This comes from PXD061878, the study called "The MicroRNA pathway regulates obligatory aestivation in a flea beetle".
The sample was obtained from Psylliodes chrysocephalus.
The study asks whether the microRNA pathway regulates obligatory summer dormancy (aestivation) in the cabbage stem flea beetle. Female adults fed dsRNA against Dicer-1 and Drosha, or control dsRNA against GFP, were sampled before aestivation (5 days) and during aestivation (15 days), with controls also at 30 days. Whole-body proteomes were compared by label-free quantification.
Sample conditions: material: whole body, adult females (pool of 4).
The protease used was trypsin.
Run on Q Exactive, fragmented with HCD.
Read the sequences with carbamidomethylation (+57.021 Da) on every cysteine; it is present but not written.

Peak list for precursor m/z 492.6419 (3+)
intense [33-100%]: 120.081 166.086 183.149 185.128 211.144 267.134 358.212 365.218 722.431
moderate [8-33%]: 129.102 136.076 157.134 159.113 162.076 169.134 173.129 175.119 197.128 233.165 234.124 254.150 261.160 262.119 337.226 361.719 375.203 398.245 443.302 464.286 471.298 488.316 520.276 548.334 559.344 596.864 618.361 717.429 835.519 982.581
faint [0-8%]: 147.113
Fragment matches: F immonium (120.081); a2 (157.134); y1 (175.119); b2 (185.128); int. PLF (358.212); y6(2+) (361.719); y10(3+) (398.245); y4-NH3 (471.298); y4 (488.316); y9(2+) (548.334); y10(2+) (596.864); y6 (722.431); y7 (835.519); y8 (982.581)
Hits:
1) LAVPLFIPHSILR [secure]
Molecular formula: C72H118N18O15
Calculated monoisotopic mass: 1474.9024 Da
Error: +1.0 ppm
Explained intensity: 46%
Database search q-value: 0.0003
Species: Psylliodes chrysocephalus
Precursor neutral mass: 1474.904 Da
Residues whose order the peaks leave open: L1-A2, P8-H9, S10-L12